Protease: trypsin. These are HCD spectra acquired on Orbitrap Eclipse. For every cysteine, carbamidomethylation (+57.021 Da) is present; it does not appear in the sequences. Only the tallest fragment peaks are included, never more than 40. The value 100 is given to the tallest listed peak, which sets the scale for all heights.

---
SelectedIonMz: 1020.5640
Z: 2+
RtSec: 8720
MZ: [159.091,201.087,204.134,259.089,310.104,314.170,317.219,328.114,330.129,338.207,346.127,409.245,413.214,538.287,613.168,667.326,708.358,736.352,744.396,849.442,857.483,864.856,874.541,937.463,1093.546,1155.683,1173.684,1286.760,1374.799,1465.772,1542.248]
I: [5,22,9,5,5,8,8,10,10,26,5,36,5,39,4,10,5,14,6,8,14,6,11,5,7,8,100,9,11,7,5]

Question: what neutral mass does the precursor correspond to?
2039.113 Da. Working: subtract the proton mass 1.00728 from the m/z, then multiply by 2.

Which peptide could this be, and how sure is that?
[-17.0265]-QLLAEESLPTTPFSLILGK - near certain

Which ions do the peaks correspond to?
201.087 internal-AE | 204.134 y2 | 314.170 internal-LAE | 317.219 y3 | 328.114 internal-EES-18 | 330.129 internal-AEE | 338.207 b3 | 346.127 internal-EES | 409.245 b4 | 538.287 b5 | 667.326 b6 | 736.352 b7-18 | 849.442 b8-18 | 874.541 y8 | 1155.683 y11-18 | 1173.684 y11 | 1286.760 y12

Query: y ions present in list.
y2, y3, y8, y11 and y12.